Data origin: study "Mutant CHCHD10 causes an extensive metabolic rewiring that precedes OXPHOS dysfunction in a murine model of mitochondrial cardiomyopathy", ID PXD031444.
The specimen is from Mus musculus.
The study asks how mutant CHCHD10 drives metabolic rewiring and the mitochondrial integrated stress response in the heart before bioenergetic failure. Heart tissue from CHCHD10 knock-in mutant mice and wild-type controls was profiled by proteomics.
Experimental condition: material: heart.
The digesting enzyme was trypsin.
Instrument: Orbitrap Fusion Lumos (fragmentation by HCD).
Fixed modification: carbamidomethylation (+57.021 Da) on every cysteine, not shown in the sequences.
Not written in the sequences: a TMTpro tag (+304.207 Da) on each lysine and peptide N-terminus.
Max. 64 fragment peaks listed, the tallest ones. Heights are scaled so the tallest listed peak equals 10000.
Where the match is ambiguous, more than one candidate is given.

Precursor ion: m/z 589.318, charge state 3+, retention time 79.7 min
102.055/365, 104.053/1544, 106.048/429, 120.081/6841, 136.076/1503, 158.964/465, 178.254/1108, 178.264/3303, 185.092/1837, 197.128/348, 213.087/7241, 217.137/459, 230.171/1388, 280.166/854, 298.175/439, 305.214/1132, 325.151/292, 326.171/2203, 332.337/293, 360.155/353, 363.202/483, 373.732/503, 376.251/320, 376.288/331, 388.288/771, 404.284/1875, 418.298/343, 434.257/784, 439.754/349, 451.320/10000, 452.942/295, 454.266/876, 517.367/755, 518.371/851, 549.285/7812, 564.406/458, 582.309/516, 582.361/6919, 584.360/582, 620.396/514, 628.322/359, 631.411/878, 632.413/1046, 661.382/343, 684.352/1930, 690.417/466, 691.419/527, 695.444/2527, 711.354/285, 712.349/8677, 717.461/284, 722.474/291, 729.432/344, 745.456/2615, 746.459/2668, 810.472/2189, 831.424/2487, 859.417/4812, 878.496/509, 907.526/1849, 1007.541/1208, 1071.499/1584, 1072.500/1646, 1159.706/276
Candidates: {"EDYFPDLMK": "99%"}
Mods: only the fixed ones
Formula: C69[13C]14H126N12[15N]4O23S
Intensity explained: 72%
Bonds covered: 8 of 8
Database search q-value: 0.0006
Protein's organism: Mus musculus
Neutral mass: 1764.932 Da
Residues the ladder does not order: none
Explained peaks:
451.320,y1
582.361,y2
695.444,y3
810.472,y4
907.526,y5
454.266,y5++
434.257,b1
549.285,b2
712.349,b3
859.417,b4
1071.499,b6
684.352,a3
831.424,a4
185.092,int PD-CO
213.087,int PD
326.171,int PDL
360.155,int FPD
102.055,immonium E
104.053,immonium M
120.081,immonium F
136.076,immonium Y
305.214,whole tag
1072.500,b6 iso1